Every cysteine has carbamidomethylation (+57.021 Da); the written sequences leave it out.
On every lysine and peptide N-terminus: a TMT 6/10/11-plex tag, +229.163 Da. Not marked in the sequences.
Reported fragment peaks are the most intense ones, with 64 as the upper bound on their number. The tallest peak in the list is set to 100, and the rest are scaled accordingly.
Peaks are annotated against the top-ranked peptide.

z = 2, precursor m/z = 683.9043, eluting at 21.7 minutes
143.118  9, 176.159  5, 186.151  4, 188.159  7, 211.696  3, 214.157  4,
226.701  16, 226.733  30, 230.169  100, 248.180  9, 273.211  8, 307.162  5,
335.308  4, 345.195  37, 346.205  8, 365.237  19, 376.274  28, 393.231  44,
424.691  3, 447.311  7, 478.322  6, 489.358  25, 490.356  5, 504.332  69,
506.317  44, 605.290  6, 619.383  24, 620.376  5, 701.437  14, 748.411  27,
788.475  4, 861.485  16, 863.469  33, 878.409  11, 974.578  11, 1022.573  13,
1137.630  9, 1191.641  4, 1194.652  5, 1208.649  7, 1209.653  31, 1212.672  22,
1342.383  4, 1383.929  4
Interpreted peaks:
| m/z | ion |
|---|---|
| 376.274 | y1 +K |
| 447.311 | y2 +A |
| 504.332 | y3 +G |
| 861.485 | y6 +IEN[Deamidated] |
| 974.578 | y7 +L |
| 393.231 | b1 +Y |
| 506.317 | b2 +L |
| 863.469 | b5 +IEN[Deamidated] |
| 365.237 | a1 |
| 478.322 | a2 |
| 230.169 | cleaved tag |
Top hit: YLIEN[Deamidated]GAK
Confidence: probable, 90%
Mods: deamidation on N5
Calculated mass: 1365.7910 Da
Precursor error: +2.3 ppm
Explained intensity: 50%
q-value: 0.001
From protein: Phosphoglycerate kinase 1, chloroplastic (PGK1, Q9LD57)
Taxon: Arabidopsis thaliana
Order taken from the database: I3-N5

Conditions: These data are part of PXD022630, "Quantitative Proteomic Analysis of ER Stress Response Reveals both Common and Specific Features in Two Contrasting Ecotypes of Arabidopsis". Taxonomy: Arabidopsis thaliana. Proteolysis was carried out with trypsin. Spectra were recorded on Q Exactive using HCD fragmentation.